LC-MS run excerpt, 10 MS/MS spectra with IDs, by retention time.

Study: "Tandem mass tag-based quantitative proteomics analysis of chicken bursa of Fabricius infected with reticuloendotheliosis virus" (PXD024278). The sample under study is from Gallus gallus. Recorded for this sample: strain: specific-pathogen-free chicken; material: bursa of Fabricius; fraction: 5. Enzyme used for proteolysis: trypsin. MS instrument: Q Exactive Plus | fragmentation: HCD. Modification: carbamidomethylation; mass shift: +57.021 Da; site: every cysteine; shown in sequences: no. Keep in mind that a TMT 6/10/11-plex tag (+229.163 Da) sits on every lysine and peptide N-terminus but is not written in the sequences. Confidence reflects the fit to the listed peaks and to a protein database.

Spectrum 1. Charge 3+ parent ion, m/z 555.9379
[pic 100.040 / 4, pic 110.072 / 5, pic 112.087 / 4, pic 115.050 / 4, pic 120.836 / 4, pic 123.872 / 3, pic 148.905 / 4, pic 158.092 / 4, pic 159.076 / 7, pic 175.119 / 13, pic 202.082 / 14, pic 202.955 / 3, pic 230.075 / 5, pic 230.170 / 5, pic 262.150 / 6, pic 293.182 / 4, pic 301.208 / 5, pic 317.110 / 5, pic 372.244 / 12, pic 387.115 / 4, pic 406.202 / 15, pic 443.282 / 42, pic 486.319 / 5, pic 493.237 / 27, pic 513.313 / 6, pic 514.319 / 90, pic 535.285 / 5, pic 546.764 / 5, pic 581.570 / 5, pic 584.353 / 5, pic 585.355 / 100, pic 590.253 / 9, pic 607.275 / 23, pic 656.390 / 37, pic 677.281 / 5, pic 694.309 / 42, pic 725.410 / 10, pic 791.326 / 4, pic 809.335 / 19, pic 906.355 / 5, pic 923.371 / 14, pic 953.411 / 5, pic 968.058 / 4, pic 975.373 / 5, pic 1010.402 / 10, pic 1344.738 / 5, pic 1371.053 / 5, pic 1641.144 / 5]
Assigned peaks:
175.119: y1 +R
262.150: y2 +S
406.202: y4 +GS
493.237: y5 +S
607.275: y6 +N
694.309: y7 +S
809.335: y8 +D
923.371: y9 +N
1010.402: y10 +S
301.208: b1 +A
372.244: b2 +A
443.282: b3 +A
514.319: b4 +A
585.355: b5 +A
656.390: b6 +A
158.092: y1-NH3
590.253: y6-NH3
677.281: y7-NH3
791.326: y8-H2O
906.355: y9-NH3
725.410: b7-H2O
486.319: a4
159.076: internal-AS
202.082: internal-SN
230.075: internal-ND
317.110: internal-SND
112.087: imm. R-NH3
230.170: cleaved tag
Suggested sequence: AAAAAASNDSNSGSSR
Reliability: 0.99
Lower-ranked matches: none found
Modified residues: only the fixed ones
Share of listed intensity explained: 86%
Bond coverage: 14 of 15
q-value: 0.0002
Protein's organism: Gallus gallus
Measured neutral mass: 1664.792 Da

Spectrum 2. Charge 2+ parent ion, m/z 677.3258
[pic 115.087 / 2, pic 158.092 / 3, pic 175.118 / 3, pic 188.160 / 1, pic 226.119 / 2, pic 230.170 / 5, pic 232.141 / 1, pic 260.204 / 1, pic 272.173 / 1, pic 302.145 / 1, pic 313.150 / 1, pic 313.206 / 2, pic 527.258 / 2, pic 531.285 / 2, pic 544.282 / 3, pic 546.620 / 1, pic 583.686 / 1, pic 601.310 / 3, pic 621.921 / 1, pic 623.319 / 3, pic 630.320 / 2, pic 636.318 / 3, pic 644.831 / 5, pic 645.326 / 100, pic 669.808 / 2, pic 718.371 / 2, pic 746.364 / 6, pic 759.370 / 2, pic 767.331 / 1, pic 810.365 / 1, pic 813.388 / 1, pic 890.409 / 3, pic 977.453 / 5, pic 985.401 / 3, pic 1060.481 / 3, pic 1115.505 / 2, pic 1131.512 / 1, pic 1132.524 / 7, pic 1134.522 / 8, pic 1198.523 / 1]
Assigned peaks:
175.118: y1 +R
232.141: y2 +G
544.282: y5 +PQS
759.370: y7 +SQ
890.409: y8 +M
977.453: y9 +S
810.365: b5
158.092: y1-NH3
302.145: y3-NH3
527.258: y5-NH3
746.364: b5-CH4SO
645.326: precursor-CH4SO²⁺
230.170: cleaved tag
Suggested sequence: M[Oxidation]SMSQPQSGR
Reliability: 0.90
Lower-ranked matches: none found
Modified residues: oxidation on M1
Share of listed intensity explained: 68%
Bond coverage: 6 of 9
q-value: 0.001
Protein's organism: Gallus gallus
Measured neutral mass: 1352.637 Da

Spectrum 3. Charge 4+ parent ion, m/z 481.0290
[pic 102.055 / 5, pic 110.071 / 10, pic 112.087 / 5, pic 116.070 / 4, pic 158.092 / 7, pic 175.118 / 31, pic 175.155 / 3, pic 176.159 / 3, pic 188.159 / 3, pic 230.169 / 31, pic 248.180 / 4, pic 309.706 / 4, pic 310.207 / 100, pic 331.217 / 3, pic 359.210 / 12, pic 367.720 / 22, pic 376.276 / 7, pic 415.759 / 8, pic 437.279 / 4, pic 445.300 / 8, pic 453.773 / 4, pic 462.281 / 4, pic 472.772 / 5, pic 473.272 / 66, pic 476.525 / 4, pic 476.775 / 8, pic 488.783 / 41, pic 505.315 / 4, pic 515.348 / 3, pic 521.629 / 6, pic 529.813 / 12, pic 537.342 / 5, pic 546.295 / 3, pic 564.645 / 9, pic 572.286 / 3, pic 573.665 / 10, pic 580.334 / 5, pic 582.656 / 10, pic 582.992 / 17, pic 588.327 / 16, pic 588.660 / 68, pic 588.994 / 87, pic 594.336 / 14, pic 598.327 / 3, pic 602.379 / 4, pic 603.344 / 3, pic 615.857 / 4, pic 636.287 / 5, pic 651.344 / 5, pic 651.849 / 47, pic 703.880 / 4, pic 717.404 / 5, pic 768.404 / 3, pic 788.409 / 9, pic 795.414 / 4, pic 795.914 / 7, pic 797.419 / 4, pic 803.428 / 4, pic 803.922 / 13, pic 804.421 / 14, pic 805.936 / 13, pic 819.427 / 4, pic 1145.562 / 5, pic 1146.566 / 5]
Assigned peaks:
175.118: y1 +R
310.207: y3²⁺ +SK
367.720: y4²⁺ +D
488.783: y6²⁺ +LE
546.295: y7²⁺ +D
521.629: y9³⁺ +NK
359.210: b1 +E
415.759: b3²⁺ +NK
473.272: b4²⁺ +D
529.813: b5²⁺ +L
594.336: b6²⁺ +E
651.849: b7²⁺ +D
582.992: b9³⁺ +SK
158.092: y1-NH3
515.348: y2-NH3
602.379: y3-NH3
717.404: y4-NH3
331.217: a1
476.525: precursor-H2O⁴⁺
476.775: precursor-NH3⁴⁺
102.055: imm. E
112.087: imm. R-NH3
230.169: cleaved tag
Suggested sequence: ENKDLEDSKR
Reliability: 0.99
Lower-ranked matches: none found
Modified residues: only the fixed ones
Share of listed intensity explained: 54%
Bond coverage: 7 of 9
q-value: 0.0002
Protein's organism: Gallus gallus
Measured neutral mass: 1920.087 Da

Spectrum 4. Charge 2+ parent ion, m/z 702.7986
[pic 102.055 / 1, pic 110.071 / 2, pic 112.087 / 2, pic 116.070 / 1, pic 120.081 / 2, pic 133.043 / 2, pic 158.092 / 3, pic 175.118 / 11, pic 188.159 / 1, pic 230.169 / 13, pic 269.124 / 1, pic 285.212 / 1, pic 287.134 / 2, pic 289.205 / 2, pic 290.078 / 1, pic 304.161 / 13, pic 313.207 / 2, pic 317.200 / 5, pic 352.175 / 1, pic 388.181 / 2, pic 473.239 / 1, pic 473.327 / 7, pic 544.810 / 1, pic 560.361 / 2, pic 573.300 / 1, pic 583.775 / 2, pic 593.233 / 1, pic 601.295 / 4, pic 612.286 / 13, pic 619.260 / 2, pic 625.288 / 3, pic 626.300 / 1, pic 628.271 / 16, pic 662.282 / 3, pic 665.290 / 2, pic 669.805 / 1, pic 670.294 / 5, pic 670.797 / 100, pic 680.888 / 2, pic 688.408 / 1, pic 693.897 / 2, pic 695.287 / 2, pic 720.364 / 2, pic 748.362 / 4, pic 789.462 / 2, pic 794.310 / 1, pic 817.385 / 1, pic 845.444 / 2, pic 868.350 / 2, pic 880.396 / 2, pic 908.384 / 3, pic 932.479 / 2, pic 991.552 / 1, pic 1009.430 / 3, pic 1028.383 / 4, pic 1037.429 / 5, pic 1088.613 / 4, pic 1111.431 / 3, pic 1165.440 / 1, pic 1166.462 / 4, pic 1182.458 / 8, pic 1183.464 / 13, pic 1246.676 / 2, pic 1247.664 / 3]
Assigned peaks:
175.118: y1 +R
304.161: y2 +E
593.233: y4 +CE
868.350: y6 +QF
1028.383: y7 +C
665.290: b3 +M[Oxidation]CQ
158.092: y1-NH3
287.134: y2-NH3
601.295: b3-CH4SO
748.362: b4-CH4SO
1037.429: b6-CH4SO
670.797: precursor-CH4SO²⁺
102.055: imm. E
112.087: imm. R-NH3
120.081: imm. F
133.043: imm. C(cam)
230.169: cleaved tag
Suggested sequence: M[Oxidation]CQFCEER
Reliability: 0.90
Lower-ranked matches: none found
Modified residues: oxidation on M1
Share of listed intensity explained: 54%
Bond coverage: 6 of 7
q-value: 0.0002
Measured neutral mass: 1403.583 Da

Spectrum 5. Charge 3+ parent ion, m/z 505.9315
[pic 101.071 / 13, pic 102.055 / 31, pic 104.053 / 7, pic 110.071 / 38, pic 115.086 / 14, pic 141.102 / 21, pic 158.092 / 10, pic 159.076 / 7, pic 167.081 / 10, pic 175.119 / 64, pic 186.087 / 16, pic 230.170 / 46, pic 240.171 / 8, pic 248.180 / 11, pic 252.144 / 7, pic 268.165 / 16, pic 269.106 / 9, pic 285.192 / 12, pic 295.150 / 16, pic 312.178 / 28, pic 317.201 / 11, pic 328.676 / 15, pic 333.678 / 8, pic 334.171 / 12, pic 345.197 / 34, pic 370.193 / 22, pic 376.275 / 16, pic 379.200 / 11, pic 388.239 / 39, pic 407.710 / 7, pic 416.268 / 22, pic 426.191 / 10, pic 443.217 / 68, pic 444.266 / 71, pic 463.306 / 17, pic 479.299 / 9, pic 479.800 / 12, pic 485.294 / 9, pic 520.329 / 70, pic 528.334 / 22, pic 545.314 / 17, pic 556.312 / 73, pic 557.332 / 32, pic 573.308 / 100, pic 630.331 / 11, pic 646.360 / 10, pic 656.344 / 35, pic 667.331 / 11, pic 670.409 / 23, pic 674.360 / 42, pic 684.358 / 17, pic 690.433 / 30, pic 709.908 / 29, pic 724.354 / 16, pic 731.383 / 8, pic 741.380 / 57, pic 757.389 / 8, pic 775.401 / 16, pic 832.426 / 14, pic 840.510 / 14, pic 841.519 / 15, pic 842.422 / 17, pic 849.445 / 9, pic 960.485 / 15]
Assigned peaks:
175.119: y1 +R
312.178: y2 +H
443.217: y3 +M
684.358: y5 +QI
741.380: y6 +G
842.422: y7 +T
345.197: b1 +D
444.266: b2 +V
573.308: b3 +E
674.360: b4 +T
775.401: b5 +T
832.426: b6 +G
960.485: b7 +Q
158.092: y1-NH3
295.150: y2-NH3
426.191: y3-NH3
667.331: y5-NH3
334.171: y5-NH3²⁺
724.354: y6-NH3
656.344: b4-H2O
757.389: b5-H2O
317.201: a1
416.268: a2
545.314: a3
646.360: a4
159.076: internal-TG
186.087: internal-GQ
269.106: internal-MH
101.071: imm. Q
102.055: imm. E
104.053: imm. M
110.071: imm. H
230.170: cleaved tag
Suggested sequence: DVETTGQIMHR
Reliability: 0.99
Lower-ranked matches: none found
Modified residues: only the fixed ones
Share of listed intensity explained: 60%
Bond coverage: 10 of 10
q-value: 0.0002
Measured neutral mass: 1514.773 Da

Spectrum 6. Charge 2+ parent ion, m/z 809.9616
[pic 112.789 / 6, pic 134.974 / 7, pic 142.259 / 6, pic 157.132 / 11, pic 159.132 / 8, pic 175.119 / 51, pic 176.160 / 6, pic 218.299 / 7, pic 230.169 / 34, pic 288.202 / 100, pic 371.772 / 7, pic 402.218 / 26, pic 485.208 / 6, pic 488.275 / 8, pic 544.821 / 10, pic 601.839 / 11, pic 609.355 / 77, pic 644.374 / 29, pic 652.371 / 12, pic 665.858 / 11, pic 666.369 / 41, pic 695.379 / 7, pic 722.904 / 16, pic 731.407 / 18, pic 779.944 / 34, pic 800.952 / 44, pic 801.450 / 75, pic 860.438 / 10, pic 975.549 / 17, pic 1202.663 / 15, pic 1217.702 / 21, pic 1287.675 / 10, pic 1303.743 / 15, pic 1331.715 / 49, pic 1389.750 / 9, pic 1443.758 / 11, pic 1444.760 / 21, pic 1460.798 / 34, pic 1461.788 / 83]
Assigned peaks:
175.119: y1 +R
288.202: y2 +I
644.374: y5 +INE
860.438: y7 +SE
1217.702: y8 +K
609.355: y8²⁺
402.218: b2 +GD
975.549: b5 +KSE
488.275: b5²⁺
544.821: b6²⁺ +I
1202.663: b7 +N
601.839: b7²⁺
1331.715: b8 +E
666.369: b8²⁺
722.904: b9²⁺ +I
800.952: precursor-H2O²⁺
801.450: precursor-NH3²⁺
230.169: cleaved tag
Suggested sequence: GDKSEINEIR
Reliability: 0.99
Lower-ranked matches: none found
Modified residues: only the fixed ones
Share of listed intensity explained: 66%
Bond coverage: 7 of 9
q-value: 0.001
Protein's organism: Gallus gallus
Measured neutral mass: 1617.909 Da

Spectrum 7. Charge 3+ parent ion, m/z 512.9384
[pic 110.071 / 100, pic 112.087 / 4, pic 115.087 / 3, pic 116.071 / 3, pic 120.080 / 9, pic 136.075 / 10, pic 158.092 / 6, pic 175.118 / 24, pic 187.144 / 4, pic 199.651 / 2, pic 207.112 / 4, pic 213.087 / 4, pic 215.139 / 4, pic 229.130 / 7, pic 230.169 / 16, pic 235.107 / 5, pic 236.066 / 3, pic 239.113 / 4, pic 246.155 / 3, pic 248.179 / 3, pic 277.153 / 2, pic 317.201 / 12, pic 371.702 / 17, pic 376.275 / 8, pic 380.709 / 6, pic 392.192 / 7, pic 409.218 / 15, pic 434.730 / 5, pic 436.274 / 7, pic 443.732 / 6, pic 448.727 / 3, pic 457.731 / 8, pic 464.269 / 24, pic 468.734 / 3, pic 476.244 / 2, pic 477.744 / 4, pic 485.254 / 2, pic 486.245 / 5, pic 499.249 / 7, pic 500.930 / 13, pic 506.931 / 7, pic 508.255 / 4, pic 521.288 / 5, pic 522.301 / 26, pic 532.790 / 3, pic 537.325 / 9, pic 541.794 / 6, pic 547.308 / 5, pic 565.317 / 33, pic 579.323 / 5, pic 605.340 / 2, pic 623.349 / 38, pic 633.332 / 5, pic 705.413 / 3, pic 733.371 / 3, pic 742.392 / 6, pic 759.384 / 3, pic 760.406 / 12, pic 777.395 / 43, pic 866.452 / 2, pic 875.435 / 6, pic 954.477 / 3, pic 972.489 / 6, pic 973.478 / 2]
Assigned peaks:
175.118: y1 +R
246.155: y2 +A
409.218: y3 +Y
522.301: y4 +I
623.349: y5 +T
760.406: y6 +H
380.709: y6²⁺
875.435: y7 +D
972.489: y8 +P
317.201: b1 +S
464.269: b2 +F
565.317: b3 +T
777.395: b5 +PD
457.731: b6²⁺ +H
508.255: b7²⁺ +T
158.092: y1-NH3
229.130: y2-NH3
392.192: y3-NH3
605.340: y5-H2O
742.392: y6-H2O
371.702: y6-H2O²⁺
954.477: y8-H2O
477.744: y8-H2O²⁺
547.308: b3-H2O
759.384: b5-H2O
448.727: b6-H2O²⁺
499.249: b7-H2O²⁺
436.274: a2
537.325: a3
506.931: precursor-H2O³⁺
187.144: internal-TI-CO
207.112: internal-YA-CO
213.087: internal-PD
215.139: internal-TI
235.107: internal-YA
239.113: internal-HT
277.153: internal-IY
110.071: imm. H
112.087: imm. R-NH3
120.080: imm. F
136.075: imm. Y
230.169: cleaved tag
Suggested sequence: SFTPDHTIYAR
Reliability: 0.99
Lower-ranked matches: none found
Modified residues: only the fixed ones
Share of listed intensity explained: 85%
Bond coverage: 10 of 10
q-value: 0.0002
Measured neutral mass: 1535.793 Da

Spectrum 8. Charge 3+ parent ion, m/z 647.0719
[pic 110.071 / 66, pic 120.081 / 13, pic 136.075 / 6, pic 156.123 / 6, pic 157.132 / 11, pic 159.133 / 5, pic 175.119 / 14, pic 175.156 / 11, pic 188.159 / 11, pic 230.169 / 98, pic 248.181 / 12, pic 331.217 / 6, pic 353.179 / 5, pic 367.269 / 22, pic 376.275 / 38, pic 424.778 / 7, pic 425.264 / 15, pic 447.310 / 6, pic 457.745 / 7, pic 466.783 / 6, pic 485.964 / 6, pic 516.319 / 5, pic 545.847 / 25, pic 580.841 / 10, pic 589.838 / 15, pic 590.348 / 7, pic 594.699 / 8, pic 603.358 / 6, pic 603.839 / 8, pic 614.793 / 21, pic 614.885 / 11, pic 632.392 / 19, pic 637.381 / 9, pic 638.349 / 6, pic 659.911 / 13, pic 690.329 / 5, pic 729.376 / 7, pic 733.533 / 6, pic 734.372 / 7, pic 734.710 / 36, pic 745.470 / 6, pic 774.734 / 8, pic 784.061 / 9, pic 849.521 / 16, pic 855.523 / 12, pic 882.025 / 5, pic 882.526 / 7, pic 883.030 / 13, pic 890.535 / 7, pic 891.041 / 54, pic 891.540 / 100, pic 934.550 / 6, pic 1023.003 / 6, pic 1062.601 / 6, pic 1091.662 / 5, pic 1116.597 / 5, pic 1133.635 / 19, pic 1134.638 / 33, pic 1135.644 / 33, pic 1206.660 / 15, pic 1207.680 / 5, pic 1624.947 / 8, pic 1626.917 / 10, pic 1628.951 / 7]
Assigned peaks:
376.275: y1 +K
733.533: y2 +K
367.269: y2²⁺
424.778: y3²⁺ +D
545.847: y5²⁺ +LE
603.358: y6²⁺ +D
849.521: b3 +FKD
425.264: b3²⁺
1206.660: b6 +LED
603.839: b6²⁺
120.081: imm. F
230.169: cleaved tag
Suggested sequence: FKDLEDKK
Reliability: 0.99
Lower-ranked matches: none found
Modified residues: only the fixed ones
Share of listed intensity explained: 27%
Bond coverage: 5 of 7
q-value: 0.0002
Protein's organism: Gallus gallus
Measured neutral mass: 1938.194 Da

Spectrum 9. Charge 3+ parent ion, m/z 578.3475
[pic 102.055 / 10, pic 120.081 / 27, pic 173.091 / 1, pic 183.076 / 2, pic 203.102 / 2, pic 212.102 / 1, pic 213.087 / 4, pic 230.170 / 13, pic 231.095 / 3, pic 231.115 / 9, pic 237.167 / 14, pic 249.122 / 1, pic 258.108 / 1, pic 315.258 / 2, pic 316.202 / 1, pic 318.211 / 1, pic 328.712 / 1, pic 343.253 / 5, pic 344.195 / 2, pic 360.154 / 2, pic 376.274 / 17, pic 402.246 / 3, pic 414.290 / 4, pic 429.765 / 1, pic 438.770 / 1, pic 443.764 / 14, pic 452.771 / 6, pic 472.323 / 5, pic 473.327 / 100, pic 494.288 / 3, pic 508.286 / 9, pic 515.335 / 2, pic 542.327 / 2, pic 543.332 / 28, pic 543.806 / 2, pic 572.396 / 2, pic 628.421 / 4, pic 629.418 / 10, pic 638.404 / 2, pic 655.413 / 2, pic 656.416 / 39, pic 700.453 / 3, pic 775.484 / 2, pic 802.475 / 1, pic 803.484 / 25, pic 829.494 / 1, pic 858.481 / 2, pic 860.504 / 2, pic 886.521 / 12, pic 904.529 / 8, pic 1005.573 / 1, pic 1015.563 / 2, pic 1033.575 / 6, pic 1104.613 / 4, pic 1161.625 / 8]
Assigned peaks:
376.274: y1 +K
473.327: y2 +P
237.167: y2²⁺
572.396: y3 +V
629.418: y4 +G
700.453: y5 +A
829.494: y6 +E
343.253: b1 +L
414.290: b2 +A
543.332: b3 +E
656.416: b4 +I
803.484: b5 +F
904.529: b6 +T
1033.575: b7 +E
1104.613: b8 +A
1161.625: b9 +G
638.404: b4-H2O
886.521: b6-H2O
1015.563: b7-H2O
315.258: a1
515.335: a3
628.421: a4
775.484: a5
1005.573: a7
203.102: internal-TE-CO
213.087: internal-TE-H2O
231.095: internal-TE
249.122: internal-FT
258.108: internal-EAG
102.055: imm. E
120.081: imm. F
230.170: cleaved tag
Suggested sequence: LAEIFTEAGVPK
Reliability: 0.99
Lower-ranked matches: none found
Modified residues: only the fixed ones
Share of listed intensity explained: 83%
Bond coverage: 11 of 11
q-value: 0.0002
Protein's organism: Gallus gallus
Measured neutral mass: 1732.021 Da

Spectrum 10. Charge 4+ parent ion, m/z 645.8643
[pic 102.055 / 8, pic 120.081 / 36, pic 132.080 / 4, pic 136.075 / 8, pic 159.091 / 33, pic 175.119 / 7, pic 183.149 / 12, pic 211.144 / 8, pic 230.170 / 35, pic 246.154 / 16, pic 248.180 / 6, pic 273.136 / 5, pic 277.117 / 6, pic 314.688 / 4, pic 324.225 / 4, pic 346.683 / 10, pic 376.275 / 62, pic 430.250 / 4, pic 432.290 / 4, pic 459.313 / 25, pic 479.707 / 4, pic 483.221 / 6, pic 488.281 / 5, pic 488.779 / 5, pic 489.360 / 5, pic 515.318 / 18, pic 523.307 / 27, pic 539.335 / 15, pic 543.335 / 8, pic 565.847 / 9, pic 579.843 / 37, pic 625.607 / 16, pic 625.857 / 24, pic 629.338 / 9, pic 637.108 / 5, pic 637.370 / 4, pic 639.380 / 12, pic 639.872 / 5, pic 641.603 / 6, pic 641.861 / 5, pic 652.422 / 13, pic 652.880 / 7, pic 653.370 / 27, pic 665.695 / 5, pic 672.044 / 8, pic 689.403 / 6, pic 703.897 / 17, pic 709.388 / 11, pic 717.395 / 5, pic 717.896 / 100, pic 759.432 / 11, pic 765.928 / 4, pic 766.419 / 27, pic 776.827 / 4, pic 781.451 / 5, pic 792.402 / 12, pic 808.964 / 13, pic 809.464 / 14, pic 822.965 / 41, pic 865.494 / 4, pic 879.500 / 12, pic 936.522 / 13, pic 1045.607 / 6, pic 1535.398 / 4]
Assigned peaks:
376.275: y1 +K
523.307: y2 +M[Oxidation]
709.388: y3 +W
936.522: y5 +LN
430.250: b2 +EA
543.335: b3 +L
515.318: b5²⁺ +EK
579.843: b6²⁺ +E
653.370: b7²⁺ +F
717.896: b8²⁺ +E
766.419: b9²⁺ +P
822.965: b10²⁺ +L
879.500: b11²⁺ +L
459.313: y2-CH4SO
346.683: y3-NH3²⁺
759.432: y4-CH4SO
629.338: y8-H2O²⁺
641.603: precursor-NH3⁴⁺
183.149: internal-PL-CO
211.144: internal-PL
277.117: internal-EF
324.225: internal-PLL
102.055: imm. E
120.081: imm. F
159.091: imm. W
230.170: cleaved tag
Suggested sequence: EALEKEFEPLLNWM[Oxidation]K
Reliability: 0.99
Lower-ranked matches: none found
Modified residues: oxidation on M14
Share of listed intensity explained: 66%
Bond coverage: 12 of 14
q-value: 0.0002
Measured neutral mass: 2579.428 Da